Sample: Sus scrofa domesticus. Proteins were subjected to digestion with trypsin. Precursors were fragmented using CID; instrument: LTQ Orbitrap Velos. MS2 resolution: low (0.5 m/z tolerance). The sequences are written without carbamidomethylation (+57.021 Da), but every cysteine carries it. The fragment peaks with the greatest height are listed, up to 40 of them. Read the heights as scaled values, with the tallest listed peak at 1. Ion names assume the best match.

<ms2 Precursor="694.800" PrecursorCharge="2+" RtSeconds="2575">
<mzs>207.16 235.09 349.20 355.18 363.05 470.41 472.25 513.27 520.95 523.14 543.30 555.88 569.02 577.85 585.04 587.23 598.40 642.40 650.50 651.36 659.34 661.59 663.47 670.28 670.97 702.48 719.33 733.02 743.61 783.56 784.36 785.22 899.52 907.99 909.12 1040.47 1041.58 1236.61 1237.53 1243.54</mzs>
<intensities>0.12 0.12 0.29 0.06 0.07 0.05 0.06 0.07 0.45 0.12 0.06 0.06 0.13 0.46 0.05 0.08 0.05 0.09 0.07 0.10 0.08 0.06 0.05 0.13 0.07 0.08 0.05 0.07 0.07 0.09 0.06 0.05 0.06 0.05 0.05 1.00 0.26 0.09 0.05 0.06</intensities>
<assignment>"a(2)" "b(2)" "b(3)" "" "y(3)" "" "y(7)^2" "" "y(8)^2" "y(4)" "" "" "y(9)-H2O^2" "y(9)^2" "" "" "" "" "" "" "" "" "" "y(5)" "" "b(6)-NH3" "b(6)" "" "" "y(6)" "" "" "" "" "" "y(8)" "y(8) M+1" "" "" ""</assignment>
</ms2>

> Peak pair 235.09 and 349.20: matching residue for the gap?
A residue mass of 114.04, that of asparagine (N), matches the observed gap of 114.11.

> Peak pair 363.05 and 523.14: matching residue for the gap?
The spacing of 160.09 matches cysteine (C) with carbamidomethylation, whose residue mass is 160.03.

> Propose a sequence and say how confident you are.
YANPCIFCSEK
Confidence: confident, 99%

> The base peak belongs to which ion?
Ion y(8) is the peak at m/z 1040.47: the last 8 residues (PCIFCSEK), charge 1+.